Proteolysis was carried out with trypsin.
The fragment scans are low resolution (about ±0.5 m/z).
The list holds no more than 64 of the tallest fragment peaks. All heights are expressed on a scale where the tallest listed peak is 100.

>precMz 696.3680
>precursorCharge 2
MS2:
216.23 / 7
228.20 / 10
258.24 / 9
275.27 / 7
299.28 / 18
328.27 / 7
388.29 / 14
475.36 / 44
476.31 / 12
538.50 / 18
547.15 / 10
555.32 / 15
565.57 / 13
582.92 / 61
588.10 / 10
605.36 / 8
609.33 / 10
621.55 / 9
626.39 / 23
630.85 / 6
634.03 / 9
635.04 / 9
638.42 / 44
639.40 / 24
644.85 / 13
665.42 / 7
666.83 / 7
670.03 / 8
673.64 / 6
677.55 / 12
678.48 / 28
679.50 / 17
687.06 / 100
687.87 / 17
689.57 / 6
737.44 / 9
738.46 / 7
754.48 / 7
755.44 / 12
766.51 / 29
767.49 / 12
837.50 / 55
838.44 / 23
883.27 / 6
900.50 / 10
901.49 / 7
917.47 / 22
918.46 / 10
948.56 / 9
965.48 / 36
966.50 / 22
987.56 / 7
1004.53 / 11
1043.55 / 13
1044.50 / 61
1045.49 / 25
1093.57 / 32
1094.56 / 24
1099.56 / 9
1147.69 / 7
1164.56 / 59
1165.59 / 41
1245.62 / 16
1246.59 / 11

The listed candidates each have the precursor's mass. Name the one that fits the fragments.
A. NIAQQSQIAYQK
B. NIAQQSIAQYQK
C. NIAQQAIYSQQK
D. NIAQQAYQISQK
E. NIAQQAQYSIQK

NIAQQAQYSIQK, option E. Compare the matched b and y ions: 13 for A, 13 for B, 14 for C, 16 for D and 20 for E.

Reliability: near certain, 99%
Marked peaks: y2 = 275.27, y3 = 388.29, y4 = 475.36, y5 = 638.42, y6 = 766.51, y7 = 837.50, y8 = 965.48, y9 = 1093.57, y10 = 1164.56, y10++ = 582.92, b2 = 228.20, b3 = 299.28, b5 = 555.32, b6 = 626.39, b7 = 754.48, b8 = 917.47, b9 = 1004.53, b11 = 1245.62, y2-NH3 = 258.24, y8-NH3 = 948.56, y10-NH3 = 1147.69, b6-NH3 = 609.33, b7-NH3 = 737.44, b8-NH3 = 900.50, b9-NH3 = 987.56, b10-H2O = 1099.56, parent-H2O++ = 687.06, y4 isotope = 476.31, y6 isotope = 767.49, y7 isotope = 838.44, b8 isotope = 918.46, y8 isotope = 966.50, y9 isotope = 1094.56, y10 isotope = 1165.59, b11 isotope = 1246.59